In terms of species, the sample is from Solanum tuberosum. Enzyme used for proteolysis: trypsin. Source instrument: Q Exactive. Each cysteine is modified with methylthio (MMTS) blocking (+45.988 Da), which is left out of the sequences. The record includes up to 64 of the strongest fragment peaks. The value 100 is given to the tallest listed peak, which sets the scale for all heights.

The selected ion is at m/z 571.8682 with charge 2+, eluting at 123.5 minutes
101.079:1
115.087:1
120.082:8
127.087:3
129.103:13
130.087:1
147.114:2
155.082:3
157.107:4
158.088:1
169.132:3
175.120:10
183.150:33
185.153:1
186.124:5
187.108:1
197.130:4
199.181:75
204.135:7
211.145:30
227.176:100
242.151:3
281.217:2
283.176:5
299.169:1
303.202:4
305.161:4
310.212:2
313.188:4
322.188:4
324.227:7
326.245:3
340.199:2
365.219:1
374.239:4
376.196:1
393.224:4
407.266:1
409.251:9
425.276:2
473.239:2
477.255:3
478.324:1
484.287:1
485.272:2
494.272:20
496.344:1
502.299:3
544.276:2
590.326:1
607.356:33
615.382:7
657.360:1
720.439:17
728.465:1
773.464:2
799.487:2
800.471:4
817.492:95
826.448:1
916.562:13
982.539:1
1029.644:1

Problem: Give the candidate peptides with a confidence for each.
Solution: LLVPLITAFR, 99%

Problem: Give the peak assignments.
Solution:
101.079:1 ?
115.087:1 ?
120.082:8 imm F
127.087:3 ?
129.103:13 ?
130.087:1 ?
147.114:2 ?
155.082:3 ?
157.107:4 y1-H2O
158.088:1 ?
169.132:3 ?
175.120:10 y1
183.150:33 PL-CO internal
185.153:1 ?
186.124:5 ?
187.108:1 ?
197.130:4 VP internal
199.181:75 a2
204.135:7 ?
211.145:30 PL internal
227.176:100 b2
242.151:3 ?
281.217:2 ?
283.176:5 ?
299.169:1 ?
303.202:4 ?
305.161:4 y2-NH3
310.212:2 LVP internal
313.188:4 ?
322.188:4 y2
324.227:7 PLI internal
326.245:3 b3
340.199:2 ?
365.219:1 ?
374.239:4 ?
376.196:1 y3-NH3
393.224:4 y3
407.266:1 ?
409.251:9 y7++
425.276:2 PLIT internal
473.239:2 ?
477.255:3 ?
478.324:1 ?
484.287:1 ?
485.272:2 ?
494.272:20 y4
496.344:1 ?
502.299:3 ?
544.276:2 ?
590.326:1 y5-NH3
607.356:33 y5
615.382:7 ?
657.360:1 ?
720.439:17 y6
728.465:1 ?
773.464:2 ?
799.487:2 y7-H2O
800.471:4 y7-NH3
817.492:95 y7
826.448:1 ?
916.562:13 y8
982.539:1 ?
1029.644:1 y9